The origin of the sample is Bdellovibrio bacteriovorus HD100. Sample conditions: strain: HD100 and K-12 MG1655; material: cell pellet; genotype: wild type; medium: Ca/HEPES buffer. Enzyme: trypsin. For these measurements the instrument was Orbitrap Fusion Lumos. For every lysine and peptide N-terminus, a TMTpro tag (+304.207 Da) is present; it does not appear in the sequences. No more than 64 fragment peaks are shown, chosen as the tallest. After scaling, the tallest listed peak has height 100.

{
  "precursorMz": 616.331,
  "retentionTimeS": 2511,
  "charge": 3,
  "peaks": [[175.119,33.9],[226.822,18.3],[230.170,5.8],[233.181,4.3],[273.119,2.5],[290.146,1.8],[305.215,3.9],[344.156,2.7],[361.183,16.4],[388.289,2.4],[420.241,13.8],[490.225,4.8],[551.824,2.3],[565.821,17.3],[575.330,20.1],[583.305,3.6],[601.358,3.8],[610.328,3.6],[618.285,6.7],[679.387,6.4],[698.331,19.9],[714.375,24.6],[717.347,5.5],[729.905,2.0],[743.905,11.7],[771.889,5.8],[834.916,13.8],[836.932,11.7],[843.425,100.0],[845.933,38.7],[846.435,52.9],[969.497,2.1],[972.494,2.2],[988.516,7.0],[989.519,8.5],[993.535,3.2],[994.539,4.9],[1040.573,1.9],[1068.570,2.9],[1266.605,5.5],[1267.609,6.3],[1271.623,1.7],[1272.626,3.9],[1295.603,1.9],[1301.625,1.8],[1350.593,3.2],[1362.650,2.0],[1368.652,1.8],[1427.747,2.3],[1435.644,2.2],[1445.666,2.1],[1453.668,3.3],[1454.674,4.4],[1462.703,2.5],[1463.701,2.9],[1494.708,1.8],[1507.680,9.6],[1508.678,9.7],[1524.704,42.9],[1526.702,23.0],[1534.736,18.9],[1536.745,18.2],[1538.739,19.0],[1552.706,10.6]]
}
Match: DYDKVQEADR
Match probability: 0.99
Molecular formula: C67[13C]14H129N17[15N]4O27
Calculated monoisotopic mass: 1845.9718 Da
Backbone bonds with an ion: 9 of 9
Neutral mass: 1845.971 Da
Labelled peaks: 175.119 [y1], 273.119 [y2-NH3], 290.146 [y2], 305.215 [whole tag], 344.156 [y3-NH3], 361.183 [y3], 420.241 [b1], 490.225 [y4], 565.821 [b4(2+)], 575.330 [y7(2+)], 583.305 [b2], 610.328 [p-H2O(3+)], 618.285 [y5], 679.387 [b6(2+)], 698.331 [b3], 714.375 [y9(2+)], 717.347 [y6], 743.905 [b7(2+)], 836.932 [b9(2+)], 1427.747 [y9]